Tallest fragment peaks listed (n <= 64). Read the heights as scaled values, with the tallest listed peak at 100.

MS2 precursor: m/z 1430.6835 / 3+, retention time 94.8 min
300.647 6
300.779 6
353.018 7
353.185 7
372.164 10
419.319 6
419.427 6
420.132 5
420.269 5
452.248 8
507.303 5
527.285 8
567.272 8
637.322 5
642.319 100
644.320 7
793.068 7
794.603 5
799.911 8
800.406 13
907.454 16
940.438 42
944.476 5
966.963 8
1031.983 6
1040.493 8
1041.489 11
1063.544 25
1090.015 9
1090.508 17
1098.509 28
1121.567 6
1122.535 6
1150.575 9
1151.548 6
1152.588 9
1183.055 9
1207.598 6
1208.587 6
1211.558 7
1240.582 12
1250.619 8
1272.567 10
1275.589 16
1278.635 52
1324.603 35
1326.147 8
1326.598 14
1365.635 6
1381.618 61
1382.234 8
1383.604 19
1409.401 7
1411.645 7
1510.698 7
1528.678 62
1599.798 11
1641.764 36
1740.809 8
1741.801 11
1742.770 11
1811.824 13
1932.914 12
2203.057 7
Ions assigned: y(4) at 452.25 | y(5) at 567.27 | y(8) at 940.44 | y(9) at 1041.49 | y(10) at 1098.51 | y(12) at 1324.60 | y(13) at 1381.62 | y(14) at 1528.68 | y(15) at 1641.76 | y(16) at 1740.81 | b(4) at 527.29 | b(5) at 642.32 | b(8) at 907.45 | b(10) at 1063.54 | b(11) at 1150.58 | b(12) at 1207.60 | b(13) at 1278.64 | b(19) at 1932.91 | b(19)^2 at 966.96 | b(20)^2 at 1040.49 | b(21)^2 at 1090.02 | b(22)^2 at 1183.06 | b(24)^2 at 1275.59 | b(20)-NH3^2 at 1031.98 | internal WNA at 372.16 | b(21)^2+i at 1090.51 | y(16)+i at 1741.80
Call: RLQEDPPAGVSGAPSENNIM(+15.99)VWNAVIFGPEGTPFEDGTFK
How sure: almost certain
Could also be: none
Mods: oxidation on M20; Chemical formula: C191H285N49O62S; Theoretical neutral mass: 4289.0375 Da; Mass error: -2.1 ppm; Bonds covered: 21 of 39; Protein: Ubiquitin-conjugating enzyme E2 A (UBE2A, P49459); Location: 15-54; Neutral mass: 4289.029 Da

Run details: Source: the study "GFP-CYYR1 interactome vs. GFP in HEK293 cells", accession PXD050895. Taxon: Homo sapiens. Recorded for this sample: strain: HEK293; material: cell lysate; extract: GFP-Trap affinity pull-down. The proteins had been digested by trypsin. Instrument: Q Exactive HF-X, HCD.